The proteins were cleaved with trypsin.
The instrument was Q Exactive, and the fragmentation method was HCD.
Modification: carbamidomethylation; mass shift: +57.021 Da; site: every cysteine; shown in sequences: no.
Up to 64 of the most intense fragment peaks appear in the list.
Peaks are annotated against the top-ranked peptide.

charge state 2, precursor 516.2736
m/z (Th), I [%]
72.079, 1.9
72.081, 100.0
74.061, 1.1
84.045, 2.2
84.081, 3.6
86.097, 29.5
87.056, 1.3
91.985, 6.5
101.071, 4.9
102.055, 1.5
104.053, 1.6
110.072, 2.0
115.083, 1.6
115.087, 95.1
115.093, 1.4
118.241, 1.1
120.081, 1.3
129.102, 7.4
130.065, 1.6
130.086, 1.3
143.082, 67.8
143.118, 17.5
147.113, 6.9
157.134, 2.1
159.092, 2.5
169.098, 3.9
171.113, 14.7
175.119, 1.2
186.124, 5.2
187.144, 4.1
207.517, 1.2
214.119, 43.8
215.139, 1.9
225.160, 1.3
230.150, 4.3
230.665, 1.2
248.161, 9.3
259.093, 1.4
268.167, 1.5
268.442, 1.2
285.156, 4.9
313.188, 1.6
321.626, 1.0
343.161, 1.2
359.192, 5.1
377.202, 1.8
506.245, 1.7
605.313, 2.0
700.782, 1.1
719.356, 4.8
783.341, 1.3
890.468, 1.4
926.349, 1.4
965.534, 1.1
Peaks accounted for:
- 147.113: y1
- 248.161: y2
- 377.202: y3
- 506.245: y4
- 605.313: y5
- 719.356: y6
- 143.082: b1
- 214.119: b2
- 313.188: b3
- 129.102: y1-H2O
- 130.086: y1-NH3
- 230.150: y2-H2O
- 359.192: y3-H2O
- 115.087: a1
- 186.124: a2
- 143.118: int. AV-CO
- 171.113: int. AV
- 259.093: int. EE
- 285.156: int. AVN
- 343.161: int. NVE
- 72.081: immonium V
- 74.061: immonium T
- 84.045: immonium E-H2O
- 84.081: immonium K-NH3
- 87.056: immonium N
- 102.055: immonium E
Leading candidate: [Carbamyl]-VAVNVEETK [90%]
Mods: carbamylation on the N-terminus; Error: +3.1 ppm; Matched intensity: 83%; Backbone bonds with an ion: 8 of 8; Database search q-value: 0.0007; Precursor neutral mass: 1030.533 Da; Residues the ladder does not order: none